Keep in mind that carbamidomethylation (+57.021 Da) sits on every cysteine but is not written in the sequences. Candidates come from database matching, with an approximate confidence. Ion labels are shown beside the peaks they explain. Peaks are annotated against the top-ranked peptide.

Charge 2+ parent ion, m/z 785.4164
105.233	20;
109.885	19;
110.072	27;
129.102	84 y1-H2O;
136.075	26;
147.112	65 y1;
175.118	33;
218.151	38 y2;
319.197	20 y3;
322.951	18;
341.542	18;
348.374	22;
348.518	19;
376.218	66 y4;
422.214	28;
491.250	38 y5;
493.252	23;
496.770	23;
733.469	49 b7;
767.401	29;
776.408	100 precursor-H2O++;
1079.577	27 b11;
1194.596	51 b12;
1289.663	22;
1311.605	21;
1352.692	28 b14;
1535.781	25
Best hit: RGPPLIVSGSDDGTAK
Confidence: 0.90
Molecular formula: C66H112N20O24
Calculated mass: 1568.8158 Da
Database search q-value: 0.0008
Taxon: Marchantia polymorpha
Neutral mass: 1568.818 Da
Order not shown by the fragments: R1-V7, S8-D11

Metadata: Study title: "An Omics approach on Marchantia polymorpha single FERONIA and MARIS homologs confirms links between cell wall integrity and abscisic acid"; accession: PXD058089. Organism(s): Marchantia polymorpha. Recorded for this sample: run type: fraction series; material: thallus with rhizoids; pooled conditions: Tak-1, Tak-2, Mpfer-1, Mpmri-1; extract: strong cation exchange fractionation; fraction: SCX fraction 8. The sample was digested using trypsin. Instrument: Q Exactive Plus; fragmentation: HCD.